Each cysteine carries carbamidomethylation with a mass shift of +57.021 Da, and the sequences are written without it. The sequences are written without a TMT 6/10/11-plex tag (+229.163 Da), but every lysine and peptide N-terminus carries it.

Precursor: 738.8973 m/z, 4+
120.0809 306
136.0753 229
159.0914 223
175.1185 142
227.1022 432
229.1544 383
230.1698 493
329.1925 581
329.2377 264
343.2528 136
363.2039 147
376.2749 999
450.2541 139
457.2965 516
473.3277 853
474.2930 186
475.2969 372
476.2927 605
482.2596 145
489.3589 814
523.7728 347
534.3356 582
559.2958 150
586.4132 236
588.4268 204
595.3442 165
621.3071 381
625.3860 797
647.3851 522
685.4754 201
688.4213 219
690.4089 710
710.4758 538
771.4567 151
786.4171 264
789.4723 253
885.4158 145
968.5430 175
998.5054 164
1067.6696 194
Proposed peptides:
  VPYVTINEDGQTEVQFEDAVLK, high
Mods: only the fixed ones
Monoisotopic mass: 2951.5534 Da
Explained intensity: 27%
Bonds covered: 6 of 21
Protein: Type IV pilus secretin PilQ (pilQ, A0A6P1ZIH4)
Protein positions: 395-416
Species: Oceanidesulfovibrio marinus
Peaks accounted for: imm F 120.0809; imm Y 136.0753; cleaved tag 230.1698; b1 329.2377; y1 376.2749; y2 489.3589; y3 588.4268; b4 688.4213; b5-18 771.4567; b5 789.4723

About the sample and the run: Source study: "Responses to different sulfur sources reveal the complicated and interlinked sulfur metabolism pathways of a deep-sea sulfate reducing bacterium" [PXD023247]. The sample was taken from Oceanidesulfovibrio marinus. The sample: run type: fraction series; strain: CS1; material: cells. Proteolytic enzyme: trypsin. Spectra from Q Exactive Plus, fragmentation method HCD.